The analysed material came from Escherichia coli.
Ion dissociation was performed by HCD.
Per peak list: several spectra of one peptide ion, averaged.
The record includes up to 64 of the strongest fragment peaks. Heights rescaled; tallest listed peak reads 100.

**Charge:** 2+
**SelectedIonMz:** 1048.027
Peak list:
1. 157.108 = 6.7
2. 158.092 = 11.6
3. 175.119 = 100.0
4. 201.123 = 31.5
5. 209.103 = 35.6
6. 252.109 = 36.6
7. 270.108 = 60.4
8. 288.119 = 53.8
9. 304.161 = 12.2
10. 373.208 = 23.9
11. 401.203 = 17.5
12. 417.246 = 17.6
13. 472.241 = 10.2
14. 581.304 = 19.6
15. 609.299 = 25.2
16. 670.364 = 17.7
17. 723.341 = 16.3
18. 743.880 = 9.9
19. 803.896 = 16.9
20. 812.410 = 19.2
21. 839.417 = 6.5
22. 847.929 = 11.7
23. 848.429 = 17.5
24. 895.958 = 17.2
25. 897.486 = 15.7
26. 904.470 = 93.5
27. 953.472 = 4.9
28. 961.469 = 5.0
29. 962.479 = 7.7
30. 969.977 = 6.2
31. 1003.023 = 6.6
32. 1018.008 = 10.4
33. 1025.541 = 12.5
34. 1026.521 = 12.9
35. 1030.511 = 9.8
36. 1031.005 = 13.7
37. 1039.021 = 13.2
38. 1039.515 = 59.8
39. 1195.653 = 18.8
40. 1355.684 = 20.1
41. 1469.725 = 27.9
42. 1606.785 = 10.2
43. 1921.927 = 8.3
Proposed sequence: ATDIAHNC[+57.0215]GLQQVNRLER
Estimated confidence: good, 90%
Other possibilities: n/a
Modified residues: carbamidomethylation on C8
Molecular formula: C85H143N31O29S
Taxon: Escherichia coli
What each peak is:
157.108	y1-H2O
158.092	y1-NH3
175.119	y1
209.103	int(AH)
252.109	int(HN)
270.108	b3-H2O
288.119	b3
304.161	y2
373.208	a4
401.203	b4
417.246	y3
472.241	b5
581.304	a6
609.299	b6
670.364	y5-NH3
723.341	b7
743.880	y12(2+)
803.896	y13-NH3(2+)
812.410	y13(2+)
839.417	y14-NH3(2+)
847.929	y14(2+)
848.429	y14(2+) 13C
895.958	y15-NH3(2+)
897.486	y7-NH3
904.470	y15(2+)
953.472	y16-NH3(2+)
1025.541	y8-NH3
1039.021	precursor-H2O(2+)
1039.515	precursor-NH3(2+)
1195.653	y10-NH3
1355.684	y11-NH3
1469.725	y12-NH3
1606.785	y13-NH3